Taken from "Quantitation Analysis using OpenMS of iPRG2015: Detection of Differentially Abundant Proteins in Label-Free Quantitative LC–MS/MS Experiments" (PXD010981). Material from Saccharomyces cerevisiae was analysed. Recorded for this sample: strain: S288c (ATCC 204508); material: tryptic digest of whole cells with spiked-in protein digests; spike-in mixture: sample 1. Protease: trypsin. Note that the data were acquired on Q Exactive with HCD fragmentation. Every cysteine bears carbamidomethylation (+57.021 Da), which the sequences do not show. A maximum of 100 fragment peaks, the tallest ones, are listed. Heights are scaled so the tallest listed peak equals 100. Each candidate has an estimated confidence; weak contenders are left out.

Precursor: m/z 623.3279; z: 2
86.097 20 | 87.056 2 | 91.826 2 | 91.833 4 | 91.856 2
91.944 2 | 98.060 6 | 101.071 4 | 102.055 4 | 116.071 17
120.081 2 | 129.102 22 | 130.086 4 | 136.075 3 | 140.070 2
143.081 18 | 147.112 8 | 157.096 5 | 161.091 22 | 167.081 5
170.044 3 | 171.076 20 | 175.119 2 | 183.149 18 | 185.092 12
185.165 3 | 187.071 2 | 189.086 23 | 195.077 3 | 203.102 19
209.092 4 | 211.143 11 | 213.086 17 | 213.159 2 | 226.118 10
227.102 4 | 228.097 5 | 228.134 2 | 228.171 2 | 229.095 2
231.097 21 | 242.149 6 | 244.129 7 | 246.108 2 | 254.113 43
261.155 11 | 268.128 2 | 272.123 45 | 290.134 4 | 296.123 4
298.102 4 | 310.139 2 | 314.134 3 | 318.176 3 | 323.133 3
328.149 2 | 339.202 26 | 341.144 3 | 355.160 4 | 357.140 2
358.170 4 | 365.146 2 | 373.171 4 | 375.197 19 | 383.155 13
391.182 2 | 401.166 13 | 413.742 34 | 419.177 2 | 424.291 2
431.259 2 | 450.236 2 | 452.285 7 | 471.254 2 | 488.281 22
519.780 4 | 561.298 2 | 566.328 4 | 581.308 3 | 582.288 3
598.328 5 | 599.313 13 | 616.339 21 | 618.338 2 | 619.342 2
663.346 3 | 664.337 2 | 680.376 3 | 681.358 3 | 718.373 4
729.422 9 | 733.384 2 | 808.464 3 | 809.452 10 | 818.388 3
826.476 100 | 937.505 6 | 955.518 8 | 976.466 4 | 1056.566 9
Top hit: STTEPIQLNNK picked at isotope +1 0.90
Calculated mass: 1243.6408 Da
Intensity explained: 72%
Cleavages seen: 9 of 10
Assigned peaks: 86.097 = immonium L/I; 87.056 = immonium N; 101.071 = immonium Q; 102.055 = immonium E; 129.102 = y1-H2O; 130.086 = y1-NH3; 147.112 = y1; 161.091 = a2; 171.076 = b2-H2O; 183.149 = int(PI-CO); 185.092 = int(TT-H2O); 189.086 = b2; 203.102 = int(TT); 209.092 = int(EP-H2O); 211.143 = int(PI); 213.086 = int(TE-H2O); 227.102 = int(EP); 228.134 = int(LN); 229.095 = int(NN); 231.097 = int(TE); 242.149 = int(IQ); 244.129 = y2-NH3; 261.155 = y2; 272.123 = b3-H2O; 290.134 = b3; 310.139 = int(TEP-H2O); 328.149 = int(TEP); 339.202 = int(PIQ); 358.170 = y3-NH3; 375.197 = y3; 391.182 = a4; 401.166 = b4-H2O; 413.742 = y7++; 419.177 = b4; 452.285 = int(PIQL); 471.254 = y4-NH3; 488.281 = y4; 519.780 = y9-H2O++; 566.328 = int(PIQLN); 599.313 = y5-NH3; 616.339 = y5; 729.422 = y6; 809.452 = y7-NH3; 826.476 = y7; 937.505 = y8-H2O; 955.518 = y8; 1056.566 = y9